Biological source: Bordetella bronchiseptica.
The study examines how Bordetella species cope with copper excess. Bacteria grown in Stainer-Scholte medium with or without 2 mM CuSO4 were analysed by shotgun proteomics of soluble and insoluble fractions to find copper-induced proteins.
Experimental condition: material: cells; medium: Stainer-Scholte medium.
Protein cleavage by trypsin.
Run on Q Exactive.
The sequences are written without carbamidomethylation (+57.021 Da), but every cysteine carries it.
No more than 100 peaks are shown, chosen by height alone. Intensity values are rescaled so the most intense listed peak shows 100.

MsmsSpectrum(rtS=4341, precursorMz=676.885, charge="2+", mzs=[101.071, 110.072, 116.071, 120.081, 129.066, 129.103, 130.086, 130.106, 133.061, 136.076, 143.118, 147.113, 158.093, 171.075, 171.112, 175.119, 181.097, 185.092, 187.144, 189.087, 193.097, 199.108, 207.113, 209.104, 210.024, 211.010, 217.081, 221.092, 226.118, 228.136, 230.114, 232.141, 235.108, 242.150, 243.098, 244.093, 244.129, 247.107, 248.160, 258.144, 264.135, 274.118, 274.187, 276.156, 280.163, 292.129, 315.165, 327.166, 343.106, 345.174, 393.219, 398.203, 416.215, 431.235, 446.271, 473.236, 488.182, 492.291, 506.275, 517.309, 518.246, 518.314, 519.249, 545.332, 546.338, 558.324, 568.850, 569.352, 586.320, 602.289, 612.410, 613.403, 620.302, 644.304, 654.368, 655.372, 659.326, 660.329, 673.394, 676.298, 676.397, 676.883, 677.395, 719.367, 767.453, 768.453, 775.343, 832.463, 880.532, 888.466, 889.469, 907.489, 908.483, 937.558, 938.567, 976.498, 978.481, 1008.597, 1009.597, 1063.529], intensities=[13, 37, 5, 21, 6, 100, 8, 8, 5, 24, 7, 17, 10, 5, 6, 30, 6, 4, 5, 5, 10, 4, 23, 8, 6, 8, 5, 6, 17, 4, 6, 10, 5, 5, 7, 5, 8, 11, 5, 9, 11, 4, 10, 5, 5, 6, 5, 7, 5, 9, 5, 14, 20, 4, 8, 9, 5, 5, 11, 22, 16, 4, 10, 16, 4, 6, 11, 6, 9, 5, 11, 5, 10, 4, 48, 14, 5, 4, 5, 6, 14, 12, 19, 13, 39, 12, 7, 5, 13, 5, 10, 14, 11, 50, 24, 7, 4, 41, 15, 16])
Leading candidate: TDKAGIIHATIGR [0.99]
Elemental formula: C58H101N19O18
Calculated monoisotopic mass: 1351.7572 Da
Intensity explained: 42%
Protein's organism: Bordetella bronchiseptica
Residues the ladder does not order: T1-D2, T10-I11
Peak labels: y1 175.119 | y2 232.141 | y4 446.271 | y5 517.309 | y6 654.368 | y7 767.453 | y8 880.532 | y9 937.558 | y10 1008.597 | y11++ 568.850 | b2 217.081 | b3 345.174 | b4 416.215 | b5 473.236 | b6 586.320 | y1-NH3 158.093 | b3-H2O 327.166 | b4-H2O 398.203 | a2 189.087 | a6 558.324 | p++ 676.883 | AGI internal 242.150 | DKA internal 315.165 | immonium H 110.072 | y5 M+1 518.314 | y11++ M+1 569.352 | y6 M+1 655.372 | y7 M+1 768.453 | y9 M+1 938.567 | y10 M+1 1009.597
Apparently also in the isolation window: QYSSGLVTSQER (2+), giving b2 292.129 | y4 519.249 | y5 620.302 | y6 719.367 | y8 889.469